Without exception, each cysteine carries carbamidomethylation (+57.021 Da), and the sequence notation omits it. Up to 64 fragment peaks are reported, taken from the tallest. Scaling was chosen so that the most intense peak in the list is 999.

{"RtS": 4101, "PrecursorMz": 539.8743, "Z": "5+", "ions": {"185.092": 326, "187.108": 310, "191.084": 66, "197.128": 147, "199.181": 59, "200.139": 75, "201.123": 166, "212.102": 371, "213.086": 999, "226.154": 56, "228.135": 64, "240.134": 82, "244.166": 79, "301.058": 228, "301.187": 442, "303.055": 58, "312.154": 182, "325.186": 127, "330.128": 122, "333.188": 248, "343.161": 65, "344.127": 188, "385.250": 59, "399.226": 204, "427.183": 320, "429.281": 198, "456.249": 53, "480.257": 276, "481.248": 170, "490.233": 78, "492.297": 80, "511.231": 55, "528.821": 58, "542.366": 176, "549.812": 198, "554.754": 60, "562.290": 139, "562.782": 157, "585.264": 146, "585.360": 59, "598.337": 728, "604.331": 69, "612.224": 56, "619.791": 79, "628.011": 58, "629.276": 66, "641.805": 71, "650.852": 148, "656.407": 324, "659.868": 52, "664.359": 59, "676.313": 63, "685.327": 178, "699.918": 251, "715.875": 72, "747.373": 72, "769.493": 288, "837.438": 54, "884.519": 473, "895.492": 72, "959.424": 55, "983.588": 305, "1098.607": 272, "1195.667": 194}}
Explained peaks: 185.092 [internal PD-CO], 200.139 [internal KA], 201.123 [internal IS], 212.102 [internal PN], 213.086 [internal PD], 226.154 [y2-H2O], 228.135 [internal NI], 244.166 [y2], 301.187 [y3], 312.154 [internal PDV], 325.186 [internal PNI], 330.128 [internal DVD], 343.161 [internal DLN], 344.127 [b3], 385.250 [y7^2+], 399.226 [y11^3+], 427.183 [internal PDVD], 429.281 [y4], 492.297 [y9^2+], 542.366 [y5], 549.812 [y10^2+], 585.264 [b10^2+], 598.337 [y11^2+], 612.224 [b5], 641.805 [b11^2+], 656.407 [y6], 676.313 [b12-H2O^2+], 685.327 [b12^2+], 769.493 [y7], 884.519 [y8], 983.588 [y9], 1098.607 [y10], 1195.667 [y11]
Top candidate: MPDMHFKAPNISMPDVDLNLKGPK, firm, 99%
PTMs: none; Precursor error: +0.7 ppm; Explained intensity: 69%; Bonds covered: 15 of 23; Organism: Homo sapiens; Measured neutral mass: 2694.335 Da; Order not fixed by the main ion series: M1-D3, M4-H5, F6-N10, P23-K24

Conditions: The biological material was derived from Homo sapiens. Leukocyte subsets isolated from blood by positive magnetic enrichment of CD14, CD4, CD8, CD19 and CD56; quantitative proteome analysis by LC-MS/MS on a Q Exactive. Recorded for this sample: clinical group: rheumatoid arthritis; material: CD14+ monocytes; method: LC-MS/MS Q Exactive. The enzyme used for digestion was trypsin. Frag. method: HCD.